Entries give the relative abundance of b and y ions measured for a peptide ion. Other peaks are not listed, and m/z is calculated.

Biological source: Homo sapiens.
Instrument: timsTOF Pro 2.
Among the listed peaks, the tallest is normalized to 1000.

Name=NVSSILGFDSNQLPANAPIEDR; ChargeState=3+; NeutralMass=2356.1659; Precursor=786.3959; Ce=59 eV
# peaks
1. 175.119 (int. 78) (y1)
2. 214.119 (int. 157) (b2)
3. 290.146 (int. 145) (y2)
4. 301.151 (int. 45) (b3)
5. 388.183 (int. 52) (b4)
6. 419.188 (int. 121) (y3)
7. 443.225 (int. 60) (y8^2)
8. 491.751 (int. 73) (y9^2)
9. 501.267 (int. 55) (b5)
10. 532.273 (int. 131) (y4)
11. 548.293 (int. 66) (y10^2)
12. 612.323 (int. 90) (y11^2)
13. 614.351 (int. 132) (b6)
14. 629.325 (int. 323) (y5)
15. 671.372 (int. 92) (b7)
16. 700.362 (int. 221) (y6)
17. 814.405 (int. 113) (y7)
18. 818.441 (int. 42) (b8)
19. 885.442 (int. 105) (y8)
20. 933.468 (int. 81) (b9)
21. 982.495 (int. 1000) (y9)
22. 985.503 (int. 78) (y18^2)
23. 1020.500 (int. 85) (b10)
24. 1095.579 (int. 150) (y10)
25. 1134.543 (int. 61) (b11)
26. 1223.638 (int. 26) (y11)
27. 1262.601 (int. 52) (b12)
28. 1337.681 (int. 36) (y12)
29. 1375.685 (int. 55) (b13)
30. 1424.713 (int. 25) (y13)
31. 1539.740 (int. 27) (y14)
32. 1728.855 (int. 11) (b17)
33. 1743.830 (int. 21) (y16)

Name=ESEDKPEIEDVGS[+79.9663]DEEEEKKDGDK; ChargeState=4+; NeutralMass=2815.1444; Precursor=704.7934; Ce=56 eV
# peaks
1. 217.082 (int. 249) (b2)
2. 262.140 (int. 371) (y2)
3. 319.161 (int. 1000) (y3)
4. 345.693 (int. 132) (y6^2)
5. 346.124 (int. 98) (b3)
6. 410.214 (int. 114) (y7^2)
7. 434.188 (int. 923) (y4)
8. 461.151 (int. 69) (b4)
9. 464.717 (int. 103) (b8^2)
10. 474.735 (int. 136) (y8^2)
11. 529.238 (int. 161) (b9^2)
12. 539.257 (int. 109) (y9^2)
13. 562.283 (int. 897) (y5)
14. 586.751 (int. 146) (b10^2)
15. 589.246 (int. 178) (b5)
16. 603.778 (int. 263) (y10^2)
17. 636.286 (int. 80) (b11^2)
18. 661.291 (int. 323) (y11^2)
19. 664.796 (int. 127) (b12^2)
20. 686.299 (int. 202) (b6)
21. 690.378 (int. 904) (y6)
22. 744.791 (int. 220) (y12^2)
23. 748.295 (int. 67) (b13^2)
24. 773.301 (int. 274) (y13^2)
25. 815.342 (int. 270) (b7)
26. 819.421 (int. 156) (y7)
27. 822.835 (int. 156) (y14^2)
28. 870.330 (int. 43) (b15^2)
29. 880.349 (int. 95) (y15^2)
30. 928.426 (int. 132) (b8)
31. 944.870 (int. 127) (y16^2)
32. 948.463 (int. 259) (y8)
33. 1001.412 (int. 77) (y17^2)
34. 1057.468 (int. 37) (b9)
35. 1065.934 (int. 43) (y18^2)
36. 1077.506 (int. 210) (y9)
37. 1114.460 (int. 104) (y19^2)
38. 1172.495 (int. 375) (b10)
39. 1178.507 (int. 93) (y20^2)
40. 1206.548 (int. 167) (y10)
41. 1236.021 (int. 98) (y21^2)
42. 1271.564 (int. 47) (b11)
43. 1321.575 (int. 66) (y11)
44. 1328.585 (int. 85) (b12)
45. 1335.527 (int. 101) (b23^2)
46. 1545.595 (int. 66) (y13)
47. 1644.664 (int. 40) (y14)
48. 1759.691 (int. 130) (y15)

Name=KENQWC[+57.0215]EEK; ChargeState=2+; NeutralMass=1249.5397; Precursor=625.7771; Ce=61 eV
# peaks
1. 258.145 (int. 902) (b2)
2. 276.155 (int. 294) (y2)
3. 372.188 (int. 175) (b3)
4. 405.198 (int. 204) (y3)
5. 500.246 (int. 477) (b4)
6. 565.229 (int. 948) (y4)
7. 686.326 (int. 204) (b5)
8. 751.308 (int. 1000) (y5)
9. 846.356 (int. 98) (b6)
10. 879.367 (int. 67) (y6)
11. 975.399 (int. 325) (b7)
12. 993.409 (int. 333) (y7)
13. 1104.442 (int. 98) (b8)
14. 1122.452 (int. 479) (y8)

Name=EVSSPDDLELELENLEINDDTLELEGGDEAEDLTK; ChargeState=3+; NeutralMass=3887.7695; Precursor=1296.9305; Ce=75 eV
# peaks
1. 361.245 (int. 425) (y3)
2. 476.271 (int. 425) (y4)
3. 605.314 (int. 398) (y5)
4. 676.351 (int. 345) (y6)
5. 730.289 (int. 372) (b7)
6. 805.394 (int. 522) (y7)
7. 843.373 (int. 531) (b8)
8. 920.421 (int. 230) (y8)
9. 972.416 (int. 80) (b9)
10. 977.442 (int. 398) (y9)
11. 982.434 (int. 257) (y18^2)
12. 1034.464 (int. 1000) (y10)
13. 1085.500 (int. 469) (b10)
14. 1103.498 (int. 451) (y20^2)
15. 1163.506 (int. 363) (y11)
16. 1214.542 (int. 80) (b11)
17. 1217.061 (int. 708) (y22^2)
18. 1276.590 (int. 301) (y12)
19. 1281.583 (int. 540) (y23^2)
20. 1327.626 (int. 177) (b12)
21. 1338.125 (int. 743) (y24^2)
22. 1405.633 (int. 80) (y13)
23. 1459.188 (int. 478) (y26^2)
24. 1683.796 (int. 195) (b15)
25. 1849.818 (int. 195) (y17)

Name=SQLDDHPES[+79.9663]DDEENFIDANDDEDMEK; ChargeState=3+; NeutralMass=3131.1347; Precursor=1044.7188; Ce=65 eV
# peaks
1. 216.098 (int. 69) (b2)
2. 276.155 (int. 355) (y2)
3. 329.182 (int. 247) (b3)
4. 407.196 (int. 461) (y3)
5. 444.209 (int. 94) (b4)
6. 498.185 (int. 244) (y8^2)
7. 522.223 (int. 586) (y4)
8. 533.703 (int. 156) (y9^2)
9. 559.236 (int. 164) (b5)
10. 647.759 (int. 231) (y11^2)
11. 651.265 (int. 442) (y5)
12. 660.225 (int. 103) (b11^2)
13. 696.295 (int. 383) (b6)
14. 721.293 (int. 175) (y12^2)
15. 724.746 (int. 428) (b12^2)
16. 766.292 (int. 444) (y6)
17. 778.315 (int. 203) (y13^2)
18. 789.267 (int. 333) (b13^2)
19. 793.348 (int. 189) (b7)
20. 842.836 (int. 150) (y14^2)
21. 846.289 (int. 306) (b14^2)
22. 881.319 (int. 364) (y7)
23. 907.357 (int. 175) (y15^2)
24. 919.823 (int. 903) (b15^2)
25. 922.390 (int. 100) (b8)
26. 976.365 (int. 475) (b16^2)
27. 995.362 (int. 600) (y8)
28. 1033.879 (int. 270) (b17^2)
29. 1066.399 (int. 514) (y9)
30. 1069.397 (int. 142) (b18^2)
31. 1089.388 (int. 106) (b9)
32. 1170.405 (int. 169) (y19^2)
33. 1181.426 (int. 1000) (y10)
34. 1183.932 (int. 181) (b20^2)
35. 1204.415 (int. 156) (b10)
36. 1218.931 (int. 272) (y20^2)
37. 1287.460 (int. 108) (y21^2)
38. 1294.510 (int. 383) (y11)
39. 1305.967 (int. 158) (b22^2)
40. 1319.442 (int. 25) (b11)
41. 1344.974 (int. 61) (y22^2)
42. 1363.480 (int. 100) (b23^2)
43. 1402.487 (int. 103) (y23^2)
44. 1441.579 (int. 119) (y12)
45. 1448.485 (int. 206) (b12)
46. 1459.029 (int. 58) (y24^2)
47. 1555.622 (int. 61) (y13)
48. 1577.528 (int. 97) (b13)
49. 1684.664 (int. 28) (y14)
50. 1691.570 (int. 92) (b14)
51. 1813.707 (int. 97) (y15)
52. 1838.639 (int. 125) (b15)
53. 1928.734 (int. 81) (y16)
54. 1951.723 (int. 219) (b16)

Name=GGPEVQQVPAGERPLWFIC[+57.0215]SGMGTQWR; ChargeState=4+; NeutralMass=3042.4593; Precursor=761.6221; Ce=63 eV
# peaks
1. 212.103 (int. 355) (b3)
2. 341.146 (int. 550) (b4)
3. 361.198 (int. 497) (y2)
4. 440.214 (int. 373) (b5)
5. 489.257 (int. 260) (y3)
6. 568.273 (int. 527) (b6)
7. 590.305 (int. 260) (y4)
8. 647.326 (int. 1000) (y5)
9. 696.331 (int. 314) (b7)
10. 758.399 (int. 580) (b15^2)
11. 778.366 (int. 414) (y6)
12. 795.400 (int. 687) (b8)
13. 835.388 (int. 497) (y7)
14. 851.439 (int. 396) (b16^2)
15. 922.420 (int. 982) (y8)
16. 924.973 (int. 290) (b17^2)
17. 963.489 (int. 219) (b10)
18. 1040.996 (int. 432) (y17^2)
19. 1061.531 (int. 308) (b19^2)
20. 1076.514 (int. 503) (y18^2)
21. 1082.451 (int. 396) (y9)
22. 1125.041 (int. 237) (y19^2)
23. 1174.575 (int. 355) (y20^2)
24. 1195.535 (int. 325) (y10)
25. 1302.634 (int. 278) (y22^2)
26. 1342.141 (int. 509) (b25^2)
27. 1342.603 (int. 130) (y11)
28. 1352.168 (int. 254) (y23^2)
29. 1493.726 (int. 130) (y26^2)
30. 1515.791 (int. 195) (b15)
31. 1528.682 (int. 118) (y12)
32. 1701.871 (int. 408) (b16)
33. 1848.939 (int. 290) (b17)